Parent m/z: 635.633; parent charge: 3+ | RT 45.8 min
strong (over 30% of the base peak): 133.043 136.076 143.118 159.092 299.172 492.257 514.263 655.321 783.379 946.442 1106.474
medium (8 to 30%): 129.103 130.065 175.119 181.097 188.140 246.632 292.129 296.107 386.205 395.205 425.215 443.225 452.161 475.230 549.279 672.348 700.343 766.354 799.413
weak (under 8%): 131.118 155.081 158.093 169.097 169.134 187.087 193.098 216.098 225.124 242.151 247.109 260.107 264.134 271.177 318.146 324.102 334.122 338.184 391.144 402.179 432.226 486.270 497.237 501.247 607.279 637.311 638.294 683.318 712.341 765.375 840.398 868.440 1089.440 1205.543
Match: [+57.0215]-IQSGAWVC[+57.0215]YQYPGYR
Probability: 70%
Precursor neutral mass: 1903.877 Da
Fragment matches:
175.119	y1+
338.184	y2+
395.205	y3+
492.257	y4+
246.632	y4++
655.321	y5+
783.379	y6+
946.442	y7+
1106.474	y8+
1205.543	y9+
299.172	b2+
386.205	b3+
443.225	b4+
514.263	b5+
700.343	b6+
799.413	b7+
158.093	y1-NH3+
475.230	y4-NH3+
638.294	y5-NH3+
766.354	y6-NH3+
1089.440	y8-NH3+
425.215	b4-H2O+
497.237	b5-NH3+
683.318	b6-NH3+
143.118	a1+
271.177	a2+
486.270	a5+
672.348	a6+
155.081	internal-PG
216.098	internal-QS
260.107	internal-VC[+57.0215]
264.134	internal-YQ-CO
292.129	internal-YQ
296.107	internal-C[+57.0215]Y-CO
318.146	internal-YPG
324.102	internal-C[+57.0215]Y
402.179	internal-SGAW
452.161	internal-C[+57.0215]YQ
133.043	C(cam) immonium
136.076	Y immonium
159.092	W immonium

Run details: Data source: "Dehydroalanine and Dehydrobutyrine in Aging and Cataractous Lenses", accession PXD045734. Source species: Homo sapiens. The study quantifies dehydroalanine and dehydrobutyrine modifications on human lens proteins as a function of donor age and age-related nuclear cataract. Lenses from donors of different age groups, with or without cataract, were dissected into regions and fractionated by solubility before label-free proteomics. Conditions of this sample: material: lens fiber cells; extract: urea-insoluble fraction; lens region: cortex. Protease for the digest: trypsin. Data were collected with HCD fragmentation on Q Exactive.